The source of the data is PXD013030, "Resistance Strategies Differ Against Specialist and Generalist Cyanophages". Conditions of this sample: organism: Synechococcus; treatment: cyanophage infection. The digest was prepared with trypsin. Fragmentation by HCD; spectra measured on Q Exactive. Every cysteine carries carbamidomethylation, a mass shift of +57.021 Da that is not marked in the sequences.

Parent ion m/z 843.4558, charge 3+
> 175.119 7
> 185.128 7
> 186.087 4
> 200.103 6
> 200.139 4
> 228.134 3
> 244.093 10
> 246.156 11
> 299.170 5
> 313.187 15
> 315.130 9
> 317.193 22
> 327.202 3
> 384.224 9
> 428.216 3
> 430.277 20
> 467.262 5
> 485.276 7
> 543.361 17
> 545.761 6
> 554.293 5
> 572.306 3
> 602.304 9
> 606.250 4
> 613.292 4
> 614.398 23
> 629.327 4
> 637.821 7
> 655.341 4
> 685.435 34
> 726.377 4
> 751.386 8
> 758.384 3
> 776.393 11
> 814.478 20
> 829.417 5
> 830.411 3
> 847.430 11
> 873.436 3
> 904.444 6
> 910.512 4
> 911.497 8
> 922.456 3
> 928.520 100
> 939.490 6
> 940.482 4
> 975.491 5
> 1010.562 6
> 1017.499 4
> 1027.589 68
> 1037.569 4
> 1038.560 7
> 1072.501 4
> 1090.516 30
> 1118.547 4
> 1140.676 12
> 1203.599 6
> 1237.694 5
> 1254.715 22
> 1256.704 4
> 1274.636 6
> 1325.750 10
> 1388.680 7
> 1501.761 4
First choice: IAQATSGFAGADLANLVNEAALLAAR (confidence 99%)
Theoretical neutral mass: 2527.3395 Da
Explained intensity: 87%
Backbone bonds with an ion: 24 of 25
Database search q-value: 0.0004
Ion assignments: y1+ at 175.119; y2+ at 246.156; y3+ at 317.193; y4+ at 430.277; y5+ at 543.361; y6+ at 614.398; y7+ at 685.435; y8+ at 814.478; y9+ at 928.520; y10+ at 1027.589; y11+ at 1140.676; y12+ at 1254.715; y13+ at 1325.750; b2+ at 185.128; b3+ at 313.187; b4+ at 384.224; b5+ at 485.276; b6+ at 572.306; b7+ at 629.327; b8+ at 776.393; b9+ at 847.430; b10+ at 904.444; b11+ at 975.491; b12+ at 1090.516; b13+ at 1203.599; b14+ at 1274.636; b15+ at 1388.680; b16+ at 1501.761; y9-H2O+ at 910.512; y9-NH3+ at 911.497; y10-NH3+ at 1010.562; y12-NH3+ at 1237.694; b5-H2O+ at 467.262; b6-H2O+ at 554.293; b8-H2O+ at 758.384; b9-H2O+ at 829.417; b9-NH3+ at 830.411; b12-H2O+ at 1072.501; int(AN) at 186.087; int(AQ) at 200.103; int(NL-CO) at 200.139; int(NL) at 228.134; int(NE) at 244.093; int(LAN) at 299.170; int(NEA) at 315.130; int(NLV) at 327.202